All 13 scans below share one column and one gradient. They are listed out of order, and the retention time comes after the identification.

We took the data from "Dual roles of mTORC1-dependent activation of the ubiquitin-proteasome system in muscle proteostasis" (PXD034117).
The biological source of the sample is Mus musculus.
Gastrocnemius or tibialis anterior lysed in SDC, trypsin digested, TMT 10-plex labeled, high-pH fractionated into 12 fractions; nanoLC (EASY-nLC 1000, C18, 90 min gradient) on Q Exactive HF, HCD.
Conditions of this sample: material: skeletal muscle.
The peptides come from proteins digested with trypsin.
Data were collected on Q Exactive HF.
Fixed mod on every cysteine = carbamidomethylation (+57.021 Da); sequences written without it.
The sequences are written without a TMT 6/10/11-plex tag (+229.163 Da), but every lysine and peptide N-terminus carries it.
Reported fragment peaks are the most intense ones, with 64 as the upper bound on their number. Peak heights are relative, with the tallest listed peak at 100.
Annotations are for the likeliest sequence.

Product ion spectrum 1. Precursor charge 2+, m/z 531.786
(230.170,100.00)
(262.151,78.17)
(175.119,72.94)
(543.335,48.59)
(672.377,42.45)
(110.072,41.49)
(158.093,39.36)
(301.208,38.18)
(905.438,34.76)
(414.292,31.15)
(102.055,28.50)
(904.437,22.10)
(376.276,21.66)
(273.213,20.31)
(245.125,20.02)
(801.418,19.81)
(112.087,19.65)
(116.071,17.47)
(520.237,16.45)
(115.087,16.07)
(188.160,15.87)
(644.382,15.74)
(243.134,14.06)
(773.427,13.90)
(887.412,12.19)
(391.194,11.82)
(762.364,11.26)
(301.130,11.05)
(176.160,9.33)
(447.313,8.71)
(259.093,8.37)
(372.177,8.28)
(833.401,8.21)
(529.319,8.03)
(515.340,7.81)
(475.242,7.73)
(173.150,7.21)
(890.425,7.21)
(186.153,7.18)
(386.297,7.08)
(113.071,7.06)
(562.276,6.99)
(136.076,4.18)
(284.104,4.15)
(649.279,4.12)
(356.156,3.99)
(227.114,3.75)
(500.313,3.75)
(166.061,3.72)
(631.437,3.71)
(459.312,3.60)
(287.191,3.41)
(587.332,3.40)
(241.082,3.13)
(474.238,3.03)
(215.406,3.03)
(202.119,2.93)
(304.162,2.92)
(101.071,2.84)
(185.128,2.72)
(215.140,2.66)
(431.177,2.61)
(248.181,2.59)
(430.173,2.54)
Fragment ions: 175.119: y1 | 262.151: y2 | 391.194: y3 | 520.237: y4 | 649.279: y5 | 762.364: y6 | 301.208: b1 | 414.292: b2 | 543.335: b3 | 672.377: b4 | 801.418: b5 | 158.093: y1-NH3 | 245.125: y2-NH3 | 273.213: a1 | 386.297: a2 | 515.340: a3 | 644.382: a4 | 773.427: a5 | 215.140: int(LE-CO) | 241.082: int(EE-H2O) | 243.134: int(LE) | 259.093: int(EE) | 372.177: int(LEE) | 102.055: imm E | 112.087: imm R-NH3 | 230.170: cleaved tag
Interpretation: ALEEESR
Confidence in the match: high
Retention time: 23.1 min

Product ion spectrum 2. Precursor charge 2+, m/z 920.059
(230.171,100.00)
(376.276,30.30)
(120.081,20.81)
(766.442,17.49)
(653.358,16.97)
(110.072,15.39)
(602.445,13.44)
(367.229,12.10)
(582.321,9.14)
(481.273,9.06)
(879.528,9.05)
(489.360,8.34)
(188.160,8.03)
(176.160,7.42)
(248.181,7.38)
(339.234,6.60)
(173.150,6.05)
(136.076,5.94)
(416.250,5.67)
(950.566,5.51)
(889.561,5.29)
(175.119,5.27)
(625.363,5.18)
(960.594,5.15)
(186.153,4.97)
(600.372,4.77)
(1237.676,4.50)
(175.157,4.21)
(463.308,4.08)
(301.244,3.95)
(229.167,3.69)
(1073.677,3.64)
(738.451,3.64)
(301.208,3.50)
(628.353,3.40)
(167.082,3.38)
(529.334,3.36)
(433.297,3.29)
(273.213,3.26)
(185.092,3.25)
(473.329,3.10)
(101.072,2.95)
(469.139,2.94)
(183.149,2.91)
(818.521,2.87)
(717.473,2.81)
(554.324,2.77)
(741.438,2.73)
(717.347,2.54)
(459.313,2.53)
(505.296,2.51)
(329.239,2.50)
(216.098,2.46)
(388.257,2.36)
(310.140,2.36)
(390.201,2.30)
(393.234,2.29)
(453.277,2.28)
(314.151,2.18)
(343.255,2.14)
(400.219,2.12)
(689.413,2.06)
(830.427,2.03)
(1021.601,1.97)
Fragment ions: 376.276: y1 | 489.360: y2 | 602.445: y3 | 717.473: y4 | 818.521: y5 | 889.561: y6 | 960.594: y7 | 1073.677: y8 | 367.229: b1 | 481.273: b2 | 582.321: b3 | 653.358: b4 | 766.442: b5 | 879.528: b6 | 950.566: b7 | 1021.601: b8 | 1237.676: b10 | 339.234: a1 | 453.277: a2 | 554.324: a3 | 625.363: a4 | 738.451: a5 | 216.098: int(NT) | 400.219: int(NTAL) | 110.072: imm H | 230.171: cleaved tag
Interpretation: HNTALLAATDLLK
Confidence in the match: high
Retention time: 62.8 min

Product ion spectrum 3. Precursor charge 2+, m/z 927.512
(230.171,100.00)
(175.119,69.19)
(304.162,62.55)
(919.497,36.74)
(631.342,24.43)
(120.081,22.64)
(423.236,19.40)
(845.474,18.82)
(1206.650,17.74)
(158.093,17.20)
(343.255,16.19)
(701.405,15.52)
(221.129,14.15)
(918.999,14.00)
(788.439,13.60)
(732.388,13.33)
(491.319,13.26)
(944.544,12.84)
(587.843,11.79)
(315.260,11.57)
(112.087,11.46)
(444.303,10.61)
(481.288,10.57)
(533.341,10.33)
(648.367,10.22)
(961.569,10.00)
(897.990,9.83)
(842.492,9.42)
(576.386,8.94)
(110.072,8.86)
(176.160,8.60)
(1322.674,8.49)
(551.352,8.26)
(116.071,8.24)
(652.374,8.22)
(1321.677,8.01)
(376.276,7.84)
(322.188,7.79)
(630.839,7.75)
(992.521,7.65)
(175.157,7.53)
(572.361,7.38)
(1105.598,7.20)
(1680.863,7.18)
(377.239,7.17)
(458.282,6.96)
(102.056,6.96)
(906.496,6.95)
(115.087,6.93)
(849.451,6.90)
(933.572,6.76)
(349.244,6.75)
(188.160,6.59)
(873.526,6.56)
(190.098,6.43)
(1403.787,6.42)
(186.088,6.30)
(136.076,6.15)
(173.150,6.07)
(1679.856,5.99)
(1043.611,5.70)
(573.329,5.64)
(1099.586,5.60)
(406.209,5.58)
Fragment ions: 175.119: y1 | 322.188: y2 | 423.236: y3 | 992.521: y9 | 1105.598: y10 | 1206.650: y11 | 1321.677: y12 | 377.239: b1 | 533.341: b2 | 648.367: b3 | 961.569: b6 | 587.843: b8++ | 158.093: y1-NH3 | 406.209: y3-NH3 | 631.342: b3-NH3 | 732.388: b4-NH3 | 845.474: b5-NH3 | 944.544: b6-NH3 | 1043.611: b7-NH3 | 349.244: a1 | 933.572: a6 | 918.999: parent-NH3++ | 102.056: imm E | 112.087: imm R-NH3 | 120.081: imm F | 230.171: cleaved tag | 1322.674: y12 isotope
Interpretation: FRDTIVVNAGETFR
Confidence in the match: high
Retention time: 55.1 min

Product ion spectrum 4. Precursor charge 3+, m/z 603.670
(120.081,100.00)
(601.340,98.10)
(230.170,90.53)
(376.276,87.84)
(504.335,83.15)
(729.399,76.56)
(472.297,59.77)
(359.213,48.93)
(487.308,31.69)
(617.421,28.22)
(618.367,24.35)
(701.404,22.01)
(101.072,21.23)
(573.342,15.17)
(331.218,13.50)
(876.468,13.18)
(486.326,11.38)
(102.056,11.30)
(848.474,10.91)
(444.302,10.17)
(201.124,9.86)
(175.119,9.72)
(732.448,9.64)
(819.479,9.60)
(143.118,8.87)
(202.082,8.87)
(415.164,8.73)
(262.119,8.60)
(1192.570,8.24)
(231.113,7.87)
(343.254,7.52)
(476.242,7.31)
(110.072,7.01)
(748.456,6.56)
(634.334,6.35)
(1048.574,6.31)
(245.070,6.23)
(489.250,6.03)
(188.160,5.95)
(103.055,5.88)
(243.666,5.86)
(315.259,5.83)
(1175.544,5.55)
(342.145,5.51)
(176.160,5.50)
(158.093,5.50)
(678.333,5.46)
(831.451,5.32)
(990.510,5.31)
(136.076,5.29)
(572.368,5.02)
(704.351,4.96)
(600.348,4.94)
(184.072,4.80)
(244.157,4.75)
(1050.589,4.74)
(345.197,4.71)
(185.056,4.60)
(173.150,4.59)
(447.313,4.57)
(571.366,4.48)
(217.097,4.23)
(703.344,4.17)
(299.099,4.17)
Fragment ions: 376.276: y1 | 504.335: y2 | 617.421: y3 | 732.448: y4 | 819.479: y5 | 359.213: b1 | 472.297: b2 | 601.340: b3 | 729.399: b4 | 876.468: b5 | 990.510: b6 | 1192.570: b8 | 486.326: y2-H2O | 487.308: y2-NH3 | 244.157: y2-NH3++ | 1175.544: b8-NH3 | 331.218: a1 | 444.302: a2 | 573.342: a3 | 701.404: a4 | 848.474: a5 | 184.072: int(NS-H2O) | 202.082: int(NS) | 262.119: int(FN) | 101.072: imm Q | 102.056: imm E | 120.081: imm F | 230.170: cleaved tag
Interpretation: ELEQFNSDIQK
Confidence in the match: high
Retention time: 52.8 min

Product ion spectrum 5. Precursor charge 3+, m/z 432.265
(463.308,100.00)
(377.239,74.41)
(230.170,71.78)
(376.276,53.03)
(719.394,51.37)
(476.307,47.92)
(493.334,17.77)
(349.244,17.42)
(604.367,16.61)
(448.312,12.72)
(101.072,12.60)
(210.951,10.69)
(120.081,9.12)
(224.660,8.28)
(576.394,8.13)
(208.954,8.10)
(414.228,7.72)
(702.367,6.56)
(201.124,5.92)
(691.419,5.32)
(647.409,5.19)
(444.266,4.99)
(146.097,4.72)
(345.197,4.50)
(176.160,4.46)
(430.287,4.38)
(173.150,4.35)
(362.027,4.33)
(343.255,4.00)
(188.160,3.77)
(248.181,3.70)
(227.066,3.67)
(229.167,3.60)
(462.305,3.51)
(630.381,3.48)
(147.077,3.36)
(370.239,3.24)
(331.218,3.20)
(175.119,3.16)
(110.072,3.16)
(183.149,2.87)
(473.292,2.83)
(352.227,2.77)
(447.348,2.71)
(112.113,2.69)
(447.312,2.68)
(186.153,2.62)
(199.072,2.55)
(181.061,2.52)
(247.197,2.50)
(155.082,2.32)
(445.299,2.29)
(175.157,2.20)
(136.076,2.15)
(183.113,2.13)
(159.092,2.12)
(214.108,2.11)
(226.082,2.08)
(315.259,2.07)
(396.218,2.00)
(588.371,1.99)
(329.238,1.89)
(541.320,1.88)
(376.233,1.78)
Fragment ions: 376.276: y1 | 463.308: y2 | 576.394: y3 | 691.419: y4 | 377.239: b1 | 476.307: b2 | 604.367: b3 | 719.394: b4 | 445.299: y2-H2O | 702.367: b4-NH3 | 349.244: a1 | 448.312: a2 | 183.113: int(LS-H2O) | 201.124: int(LS) | 101.072: imm Q | 120.081: imm F | 230.170: cleaved tag
Interpretation: FVQDLSK
Confidence in the match: high
Retention time: 53.9 min

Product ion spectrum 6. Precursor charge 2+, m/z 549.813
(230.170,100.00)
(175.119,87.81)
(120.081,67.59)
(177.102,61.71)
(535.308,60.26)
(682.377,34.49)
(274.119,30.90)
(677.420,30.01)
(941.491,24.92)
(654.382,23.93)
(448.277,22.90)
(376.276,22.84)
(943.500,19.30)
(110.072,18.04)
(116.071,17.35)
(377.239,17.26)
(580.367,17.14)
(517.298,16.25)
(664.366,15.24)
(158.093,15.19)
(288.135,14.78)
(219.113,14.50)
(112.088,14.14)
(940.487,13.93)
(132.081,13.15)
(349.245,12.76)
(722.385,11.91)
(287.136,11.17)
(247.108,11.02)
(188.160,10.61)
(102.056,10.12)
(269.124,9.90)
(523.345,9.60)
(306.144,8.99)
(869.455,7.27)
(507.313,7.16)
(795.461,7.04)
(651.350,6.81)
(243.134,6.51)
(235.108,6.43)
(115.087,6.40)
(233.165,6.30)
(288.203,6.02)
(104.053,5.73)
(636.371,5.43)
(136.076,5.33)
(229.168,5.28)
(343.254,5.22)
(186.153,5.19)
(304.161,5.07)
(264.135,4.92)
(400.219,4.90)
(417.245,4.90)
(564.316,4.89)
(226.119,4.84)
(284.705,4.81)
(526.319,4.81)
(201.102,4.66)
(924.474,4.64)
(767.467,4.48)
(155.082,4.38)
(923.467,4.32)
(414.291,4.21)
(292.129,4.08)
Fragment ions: 175.119: y1 | 304.161: y2 | 417.245: y3 | 564.316: y4 | 651.350: y5 | 722.385: y6 | 377.239: b1 | 448.277: b2 | 535.308: b3 | 682.377: b4 | 795.461: b5 | 158.093: y1-NH3 | 287.136: y2-NH3 | 400.219: y3-NH3 | 517.298: b3-H2O | 664.366: b4-H2O | 349.245: a1 | 507.313: a3 | 654.382: a4 | 767.467: a5 | 235.108: int(SF) | 243.134: int(IE) | 288.135: int(ASF-H2O) | 306.144: int(ASF) | 102.056: imm E | 112.088: imm R-NH3 | 120.081: imm F | 230.170: cleaved tag
Interpretation: FASFIER
Confidence in the match: high
Retention time: 54.8 min

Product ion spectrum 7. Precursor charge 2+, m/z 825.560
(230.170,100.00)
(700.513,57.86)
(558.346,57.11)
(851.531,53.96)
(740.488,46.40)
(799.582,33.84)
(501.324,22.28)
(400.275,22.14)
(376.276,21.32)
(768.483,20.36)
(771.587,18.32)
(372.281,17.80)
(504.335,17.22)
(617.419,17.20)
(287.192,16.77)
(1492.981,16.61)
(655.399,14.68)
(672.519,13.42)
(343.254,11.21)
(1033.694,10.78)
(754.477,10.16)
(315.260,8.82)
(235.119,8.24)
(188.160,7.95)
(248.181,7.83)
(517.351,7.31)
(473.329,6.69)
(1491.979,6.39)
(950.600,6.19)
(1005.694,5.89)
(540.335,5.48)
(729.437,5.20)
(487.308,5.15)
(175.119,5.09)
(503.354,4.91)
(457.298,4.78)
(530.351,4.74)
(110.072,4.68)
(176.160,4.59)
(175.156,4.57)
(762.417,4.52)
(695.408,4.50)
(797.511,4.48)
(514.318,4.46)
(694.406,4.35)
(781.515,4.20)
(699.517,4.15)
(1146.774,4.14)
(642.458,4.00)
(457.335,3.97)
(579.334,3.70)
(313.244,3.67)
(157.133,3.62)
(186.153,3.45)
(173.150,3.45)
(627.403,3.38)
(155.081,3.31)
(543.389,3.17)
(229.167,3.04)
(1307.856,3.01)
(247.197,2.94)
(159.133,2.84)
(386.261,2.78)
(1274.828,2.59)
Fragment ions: 376.276: y1 | 504.335: y2 | 617.419: y3 | 754.477: y4 | 851.531: y5 | 950.600: y6 | 1307.856: y7 | 343.254: b1 | 700.513: b2 | 799.582: b3 | 1033.694: b5 | 517.351: b5++ | 1146.774: b6 | 1274.828: b7 | 487.308: y2-NH3 | 315.260: a1 | 672.519: a2 | 771.587: a3 | 1005.694: a5 | 110.072: imm H | 230.170: cleaved tag
Interpretation: LKVPHLQK
Confidence in the match: high
Retention time: 43.2 min

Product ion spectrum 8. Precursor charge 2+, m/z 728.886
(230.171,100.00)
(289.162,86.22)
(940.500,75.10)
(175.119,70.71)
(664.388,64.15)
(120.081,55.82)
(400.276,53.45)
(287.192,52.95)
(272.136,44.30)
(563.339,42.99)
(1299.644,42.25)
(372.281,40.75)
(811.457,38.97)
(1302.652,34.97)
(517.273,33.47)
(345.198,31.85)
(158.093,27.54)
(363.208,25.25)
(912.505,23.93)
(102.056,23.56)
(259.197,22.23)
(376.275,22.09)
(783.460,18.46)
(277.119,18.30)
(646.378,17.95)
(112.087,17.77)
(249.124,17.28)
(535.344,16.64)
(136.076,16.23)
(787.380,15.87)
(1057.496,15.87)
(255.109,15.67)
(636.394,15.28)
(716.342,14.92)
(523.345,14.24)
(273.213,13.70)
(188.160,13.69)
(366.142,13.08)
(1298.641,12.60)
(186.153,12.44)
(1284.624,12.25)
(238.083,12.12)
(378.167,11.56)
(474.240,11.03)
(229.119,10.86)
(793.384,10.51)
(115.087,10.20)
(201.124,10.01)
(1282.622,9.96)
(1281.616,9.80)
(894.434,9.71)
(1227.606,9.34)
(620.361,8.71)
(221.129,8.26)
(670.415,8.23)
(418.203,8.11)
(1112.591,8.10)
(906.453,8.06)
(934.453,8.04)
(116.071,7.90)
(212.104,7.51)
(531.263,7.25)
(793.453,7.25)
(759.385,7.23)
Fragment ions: 175.119: y1 | 289.162: y2 | 418.203: y3 | 517.273: y4 | 793.384: y6 | 894.434: y7 | 1057.496: y8 | 287.192: b1 | 400.276: b2 | 563.339: b3 | 664.388: b4 | 811.457: b5 | 940.500: b6 | 158.093: y1-NH3 | 272.136: y2-NH3 | 646.378: b4-H2O | 793.453: b5-H2O | 259.197: a1 | 372.281: a2 | 535.344: a3 | 636.394: a4 | 783.460: a5 | 912.505: a6 | 201.124: int(EV-CO) | 221.129: int(TF-CO) | 229.119: int(EV) | 249.124: int(TF) | 277.119: int(FE) | 378.167: int(TFE) | 102.056: imm E | 112.087: imm R-NH3 | 120.081: imm F | 136.076: imm Y | 230.171: cleaved tag
Interpretation: GLYTFEVENR
Confidence in the match: high
Likely co-fragmented peptide: DEGANAFFK/2 at m/z 728.90, with 376.275: y1 | 474.240: b2 | 523.345: y2 | 531.263: b3 | 670.415: y3 | 716.342: b5 | 787.380: b6 | 934.453: b7 | 1112.591: y8
Retention time: 54.0 min

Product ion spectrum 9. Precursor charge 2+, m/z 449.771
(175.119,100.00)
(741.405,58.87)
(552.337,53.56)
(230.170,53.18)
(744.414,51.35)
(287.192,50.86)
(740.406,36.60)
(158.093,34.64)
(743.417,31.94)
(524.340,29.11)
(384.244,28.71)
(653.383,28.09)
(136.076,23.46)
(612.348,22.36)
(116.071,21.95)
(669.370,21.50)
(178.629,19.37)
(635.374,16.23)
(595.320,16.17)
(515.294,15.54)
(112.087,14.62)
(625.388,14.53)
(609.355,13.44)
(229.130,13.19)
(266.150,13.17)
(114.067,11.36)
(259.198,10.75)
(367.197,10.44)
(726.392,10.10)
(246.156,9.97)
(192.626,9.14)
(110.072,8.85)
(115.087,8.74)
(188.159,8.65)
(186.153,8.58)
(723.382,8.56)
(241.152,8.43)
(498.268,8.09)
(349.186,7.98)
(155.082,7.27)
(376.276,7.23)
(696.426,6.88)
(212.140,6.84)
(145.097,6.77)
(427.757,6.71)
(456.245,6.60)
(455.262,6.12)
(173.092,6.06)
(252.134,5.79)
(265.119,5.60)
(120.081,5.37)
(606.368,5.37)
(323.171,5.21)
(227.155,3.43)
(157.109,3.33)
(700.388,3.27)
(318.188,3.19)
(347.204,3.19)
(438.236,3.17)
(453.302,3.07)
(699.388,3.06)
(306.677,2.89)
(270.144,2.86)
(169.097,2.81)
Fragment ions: 175.119: y1 | 246.156: y2 | 347.204: y3 | 515.294: y5 | 612.348: y6 | 306.677: y6++ | 287.192: b1 | 384.244: b2 | 552.337: b4 | 653.383: b5 | 157.109: y1-H2O | 158.093: y1-NH3 | 229.130: y2-NH3 | 498.268: y5-NH3 | 595.320: y6-NH3 | 635.374: b5-H2O | 259.198: a1 | 453.302: a3 | 524.340: a4 | 625.388: a5 | 145.097: int(AT-CO) | 155.082: int(AT-H2O) | 169.097: int(PA) | 173.092: int(AT) | 252.134: int(PAT-H2O) | 266.150: int(PPA) | 270.144: int(PAT) | 367.197: int(PPAT) | 438.236: int(PPATA) | 112.087: imm R-NH3 | 230.170: cleaved tag
Interpretation: GPPATAR
Confidence in the match: fairly high
Retention time: 19.9 min

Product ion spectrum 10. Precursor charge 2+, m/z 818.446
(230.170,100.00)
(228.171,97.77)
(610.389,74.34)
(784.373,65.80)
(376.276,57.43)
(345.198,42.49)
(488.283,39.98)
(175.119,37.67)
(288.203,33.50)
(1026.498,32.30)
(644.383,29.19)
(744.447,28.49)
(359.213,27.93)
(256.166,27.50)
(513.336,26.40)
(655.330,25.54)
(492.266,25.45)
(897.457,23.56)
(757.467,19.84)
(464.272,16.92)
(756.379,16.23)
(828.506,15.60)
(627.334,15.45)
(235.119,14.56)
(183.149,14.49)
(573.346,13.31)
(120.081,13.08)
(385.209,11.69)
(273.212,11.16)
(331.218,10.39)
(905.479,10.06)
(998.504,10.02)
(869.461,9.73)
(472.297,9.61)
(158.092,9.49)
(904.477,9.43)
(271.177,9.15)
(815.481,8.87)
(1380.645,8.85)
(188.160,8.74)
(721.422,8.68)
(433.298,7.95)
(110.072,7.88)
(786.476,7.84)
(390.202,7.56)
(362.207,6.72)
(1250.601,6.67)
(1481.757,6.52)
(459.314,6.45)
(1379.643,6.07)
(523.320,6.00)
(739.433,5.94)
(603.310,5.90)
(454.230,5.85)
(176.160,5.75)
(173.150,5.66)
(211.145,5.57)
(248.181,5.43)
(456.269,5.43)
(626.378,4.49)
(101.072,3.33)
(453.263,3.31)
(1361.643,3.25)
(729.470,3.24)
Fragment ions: 376.276: y1 | 513.336: y2 | 610.389: y3 | 739.433: y4 | 345.198: b1 | 492.266: b2 | 655.330: b3 | 784.373: b4 | 897.457: b5 | 1026.498: b6 | 721.422: y4-H2O | 464.272: a2 | 627.334: a3 | 756.379: a4 | 869.461: a5 | 998.504: a6 | 110.072: imm H | 120.081: imm F | 230.170: cleaved tag
Interpretation: DFYELEPHK
Confidence in the match: high
Likely co-fragmented peptide: EITALAPSTM[Oxidation]K/2 at m/z 818.48, with 472.297: b2 | 573.346: b3 | 644.383: b4 | 757.467: b5 | 828.506: b6
Retention time: 47.4 min

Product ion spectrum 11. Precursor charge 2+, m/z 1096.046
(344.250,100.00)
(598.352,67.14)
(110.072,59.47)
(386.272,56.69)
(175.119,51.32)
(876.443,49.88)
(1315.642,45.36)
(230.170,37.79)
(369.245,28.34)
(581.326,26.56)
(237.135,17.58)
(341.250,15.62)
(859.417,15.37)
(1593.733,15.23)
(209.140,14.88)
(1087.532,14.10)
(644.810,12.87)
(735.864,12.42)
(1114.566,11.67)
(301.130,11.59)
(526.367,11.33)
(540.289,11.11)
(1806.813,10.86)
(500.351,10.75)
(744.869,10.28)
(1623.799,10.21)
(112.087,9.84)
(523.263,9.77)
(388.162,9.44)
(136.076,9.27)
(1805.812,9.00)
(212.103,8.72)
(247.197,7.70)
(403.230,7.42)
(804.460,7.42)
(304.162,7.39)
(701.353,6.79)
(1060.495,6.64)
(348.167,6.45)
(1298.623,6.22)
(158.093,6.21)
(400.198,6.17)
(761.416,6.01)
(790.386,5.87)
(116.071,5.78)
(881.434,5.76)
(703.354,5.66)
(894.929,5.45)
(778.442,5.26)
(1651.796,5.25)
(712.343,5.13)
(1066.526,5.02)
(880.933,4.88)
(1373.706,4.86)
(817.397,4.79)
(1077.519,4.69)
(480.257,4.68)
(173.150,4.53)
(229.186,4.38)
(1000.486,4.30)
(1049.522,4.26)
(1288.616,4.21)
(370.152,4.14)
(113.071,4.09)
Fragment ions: 175.119: y1 | 304.162: y2 | 403.230: y3 | 540.289: y4 | 703.354: y5 | 790.386: y6 | 1114.566: y9 | 1315.642: y12 | 1593.733: y14 | 1805.812: y16 | 386.272: b1 | 598.352: b3 | 761.416: b4 | 876.443: b5 | 1077.519: b8 | 1288.616: b10 | 644.810: b10++ | 701.353: b11++ | 744.869: b12++ | 1651.796: b13 | 894.929: b14++ | 158.093: y1-NH3 | 523.263: y4-NH3 | 1000.486: y8-NH3 | 1298.623: y12-NH3 | 581.326: b3-NH3 | 859.417: b5-NH3 | 1060.495: b8-NH3 | 735.864: b12-H2O++ | 817.397: b13-H2O++ | 1049.522: a8 | 1623.799: a13 | 1087.532: parent-NH3++ | 209.140: int(HV-CO) | 212.103: int(PN) | 237.135: int(HV) | 301.130: int(YH) | 370.152: int(SYH-H2O) | 388.162: int(SYH) | 400.198: int(YHV) | 712.343: int(PNLSYH) | 110.072: imm H | 112.087: imm R-NH3 | 136.076: imm Y | 230.170: cleaved tag | 1806.813: y16 isotope
Interpretation: RPDYDGGSPNLSYHVER
Confidence in the match: high
Retention time: 29.2 min

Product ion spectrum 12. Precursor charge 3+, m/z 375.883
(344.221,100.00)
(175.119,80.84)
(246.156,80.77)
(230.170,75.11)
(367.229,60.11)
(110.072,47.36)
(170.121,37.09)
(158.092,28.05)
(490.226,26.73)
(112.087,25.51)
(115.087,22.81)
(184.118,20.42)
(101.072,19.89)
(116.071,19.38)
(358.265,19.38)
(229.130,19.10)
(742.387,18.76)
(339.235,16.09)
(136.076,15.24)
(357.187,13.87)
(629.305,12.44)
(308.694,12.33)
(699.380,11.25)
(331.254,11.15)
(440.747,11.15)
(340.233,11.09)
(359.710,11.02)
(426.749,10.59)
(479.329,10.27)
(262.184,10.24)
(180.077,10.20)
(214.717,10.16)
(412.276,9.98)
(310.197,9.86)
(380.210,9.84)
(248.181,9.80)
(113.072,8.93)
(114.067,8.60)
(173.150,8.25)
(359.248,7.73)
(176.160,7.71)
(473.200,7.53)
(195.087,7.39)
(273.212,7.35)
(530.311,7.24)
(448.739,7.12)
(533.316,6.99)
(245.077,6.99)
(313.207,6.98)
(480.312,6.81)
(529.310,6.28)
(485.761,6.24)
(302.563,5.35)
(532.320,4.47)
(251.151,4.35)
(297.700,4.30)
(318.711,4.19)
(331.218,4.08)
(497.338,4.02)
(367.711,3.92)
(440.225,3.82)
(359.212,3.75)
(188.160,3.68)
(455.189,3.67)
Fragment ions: 175.119: y1 | 246.156: y2 | 490.226: y4 | 380.210: y6++ | 367.229: b1 | 184.118: b1++ | 480.312: b2 | 318.711: b3++ | 440.747: b5++ | 158.092: y1-NH3 | 229.130: y2-NH3 | 357.187: y3-H2O | 473.200: y4-NH3 | 629.305: y5-NH3 | 742.387: y6-NH3 | 310.197: b3-NH3++ | 367.711: b4-NH3++ | 339.235: a1 | 245.077: int(DE) | 110.072: imm H | 112.087: imm R-NH3 | 230.170: cleaved tag
Interpretation: HLRDEAR
Confidence in the match: fairly high
Retention time: 17.5 min

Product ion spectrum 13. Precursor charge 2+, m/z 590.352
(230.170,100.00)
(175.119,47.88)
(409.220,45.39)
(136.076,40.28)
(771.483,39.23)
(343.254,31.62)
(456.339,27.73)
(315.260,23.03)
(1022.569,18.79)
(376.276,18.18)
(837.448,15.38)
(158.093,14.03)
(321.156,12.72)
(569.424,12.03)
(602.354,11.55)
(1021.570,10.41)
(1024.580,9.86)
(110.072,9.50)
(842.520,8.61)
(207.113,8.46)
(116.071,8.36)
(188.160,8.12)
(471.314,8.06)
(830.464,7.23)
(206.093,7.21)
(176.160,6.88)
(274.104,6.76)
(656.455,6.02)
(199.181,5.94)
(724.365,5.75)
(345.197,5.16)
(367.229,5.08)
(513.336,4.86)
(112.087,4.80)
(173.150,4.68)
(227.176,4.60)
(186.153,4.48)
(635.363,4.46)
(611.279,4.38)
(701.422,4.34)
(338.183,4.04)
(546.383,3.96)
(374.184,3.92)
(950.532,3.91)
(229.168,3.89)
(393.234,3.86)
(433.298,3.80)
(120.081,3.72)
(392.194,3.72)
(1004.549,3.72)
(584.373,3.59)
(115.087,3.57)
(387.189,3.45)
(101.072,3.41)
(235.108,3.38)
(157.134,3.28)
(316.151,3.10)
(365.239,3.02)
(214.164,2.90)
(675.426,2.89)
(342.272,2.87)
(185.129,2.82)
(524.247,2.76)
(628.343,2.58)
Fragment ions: 175.119: y1 | 338.183: y2 | 409.220: y3 | 524.247: y4 | 611.279: y5 | 724.365: y6 | 837.448: y7 | 343.254: b1 | 456.339: b2 | 569.424: b3 | 656.455: b4 | 771.483: b5 | 842.520: b6 | 158.093: y1-NH3 | 321.156: y2-NH3 | 392.194: y3-NH3 | 315.260: a1 | 199.181: int(LI-CO) | 207.113: int(AY-CO) | 227.176: int(LI) | 235.108: int(AY) | 274.104: int(SDA) | 316.151: int(ISD) | 387.189: int(ISDA) | 112.087: imm R-NH3 | 136.076: imm Y | 230.170: cleaved tag
Interpretation: ILISDAYR
Confidence in the match: high
Likely co-fragmented peptide: LQMVEM[Oxidation]PLAHK/3 at m/z 591.01, with 376.276: y1 | 471.314: b2 | 513.336: y2 | 584.373: y3 | 602.354: b3 | 701.422: b4 | 830.464: b5
Retention time: 50.4 min